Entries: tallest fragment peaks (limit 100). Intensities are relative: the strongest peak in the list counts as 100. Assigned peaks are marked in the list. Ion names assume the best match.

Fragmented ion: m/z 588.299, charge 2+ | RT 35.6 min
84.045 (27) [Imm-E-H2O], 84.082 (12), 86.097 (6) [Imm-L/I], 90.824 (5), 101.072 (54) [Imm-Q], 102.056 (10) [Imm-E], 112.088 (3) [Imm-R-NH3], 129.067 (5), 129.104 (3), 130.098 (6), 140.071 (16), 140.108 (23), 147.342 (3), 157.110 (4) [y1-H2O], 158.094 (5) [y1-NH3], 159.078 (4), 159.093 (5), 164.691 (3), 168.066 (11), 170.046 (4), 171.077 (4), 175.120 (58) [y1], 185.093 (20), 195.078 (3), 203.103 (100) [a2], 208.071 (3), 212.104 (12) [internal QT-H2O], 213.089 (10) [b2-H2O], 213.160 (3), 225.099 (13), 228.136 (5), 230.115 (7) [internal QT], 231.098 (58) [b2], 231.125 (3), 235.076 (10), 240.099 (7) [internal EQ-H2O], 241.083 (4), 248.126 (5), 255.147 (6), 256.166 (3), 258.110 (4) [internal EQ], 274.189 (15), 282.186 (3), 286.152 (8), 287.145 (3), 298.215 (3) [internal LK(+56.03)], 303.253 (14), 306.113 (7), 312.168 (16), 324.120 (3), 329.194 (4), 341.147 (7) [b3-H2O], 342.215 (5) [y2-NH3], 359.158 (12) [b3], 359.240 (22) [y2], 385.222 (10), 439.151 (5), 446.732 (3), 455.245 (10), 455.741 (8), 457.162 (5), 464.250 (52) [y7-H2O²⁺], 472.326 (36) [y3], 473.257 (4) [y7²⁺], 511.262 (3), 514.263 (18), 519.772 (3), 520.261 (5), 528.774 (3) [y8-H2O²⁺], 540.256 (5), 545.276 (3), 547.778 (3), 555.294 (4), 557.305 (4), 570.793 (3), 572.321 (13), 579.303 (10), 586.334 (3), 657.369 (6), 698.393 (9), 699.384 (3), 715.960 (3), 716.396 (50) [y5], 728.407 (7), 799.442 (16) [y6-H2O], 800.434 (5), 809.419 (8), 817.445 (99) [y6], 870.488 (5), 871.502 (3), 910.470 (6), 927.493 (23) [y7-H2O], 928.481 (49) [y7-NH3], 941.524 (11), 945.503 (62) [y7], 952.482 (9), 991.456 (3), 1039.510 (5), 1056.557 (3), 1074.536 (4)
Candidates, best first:
1. TEQTEDLK(+56.03)R | good
PTMs: propionylation on K8; Calculated monoisotopic mass: 1174.5830 Da; Bonds covered: 6 of 8; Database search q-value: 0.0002; Source protein: Serine/threonine-protein phosphatase CPPED1 (CPPED1, Q9BRF8); Location: 102-110; Measured neutral mass: 1174.583 Da

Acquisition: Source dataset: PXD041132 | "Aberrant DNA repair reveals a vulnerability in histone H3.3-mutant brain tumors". Sample: Homo sapiens. Conditions of this sample: strain: U2OS; material: cells (histone gel bands from total extract). The sample was digested using trypsin. Tandem mass spectra were obtained on Q Exactive HF by means of HCD fragmentation.